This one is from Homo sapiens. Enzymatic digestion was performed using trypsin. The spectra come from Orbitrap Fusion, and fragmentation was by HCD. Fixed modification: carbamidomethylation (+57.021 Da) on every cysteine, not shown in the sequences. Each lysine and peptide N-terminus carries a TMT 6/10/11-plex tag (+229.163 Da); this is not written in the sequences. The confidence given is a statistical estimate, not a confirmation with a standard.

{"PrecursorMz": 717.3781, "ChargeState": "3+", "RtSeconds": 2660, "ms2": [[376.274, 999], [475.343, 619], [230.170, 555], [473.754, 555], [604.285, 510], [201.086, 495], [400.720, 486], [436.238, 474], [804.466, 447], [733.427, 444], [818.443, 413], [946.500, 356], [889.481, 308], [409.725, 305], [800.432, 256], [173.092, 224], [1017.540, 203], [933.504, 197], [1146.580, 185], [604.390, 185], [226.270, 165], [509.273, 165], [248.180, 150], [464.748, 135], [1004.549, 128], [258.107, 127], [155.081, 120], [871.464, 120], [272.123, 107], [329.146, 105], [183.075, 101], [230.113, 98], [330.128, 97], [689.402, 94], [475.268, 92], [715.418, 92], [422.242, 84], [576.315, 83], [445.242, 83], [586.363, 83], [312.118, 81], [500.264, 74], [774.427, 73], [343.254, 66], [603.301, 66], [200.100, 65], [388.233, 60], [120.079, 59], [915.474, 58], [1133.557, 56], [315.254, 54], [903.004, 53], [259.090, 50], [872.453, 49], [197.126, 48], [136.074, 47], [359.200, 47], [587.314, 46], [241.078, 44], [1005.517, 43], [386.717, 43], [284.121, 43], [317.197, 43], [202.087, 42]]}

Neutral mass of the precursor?
It comes to 2149.112 Da, via (m/z − 1.00728) × 3.

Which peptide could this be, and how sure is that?
SASELTAGAEAEAEEVK (very strong)

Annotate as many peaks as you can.
155.08: TA-H2O internal | 173.09: TA internal | 183.08: AE-H2O internal | 200.10: AGA internal | 201.09: AE internal | 230.11: TAG internal | 230.17: cleaved tag | 258.11: GAE internal | 259.09: EE internal | 272.12: AEA internal | 312.12: EAE-H2O internal | 317.20: b1+ | 329.15: AGAE internal | 330.13: EAE internal | 376.27: y1+ | 388.23: b2+ | 475.27: b3+ | 475.34: y2+ | 604.39: y3+ | 715.42: y4-H2O+ | 733.43: y4+ | 800.43: b6-H2O+ | 804.47: y5+ | 818.44: b6+ | 871.46: b7-H2O+ | 889.48: b7+ | 933.50: y6+ | 946.50: b8+ | 1004.55: y7+ | 1017.54: b9+ | 1146.58: b10+

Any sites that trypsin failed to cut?
No, none.

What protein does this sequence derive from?
Testis-specific Y-encoded-like protein 1 (TSPYL1, Q9H0U9), residues 140 to 156.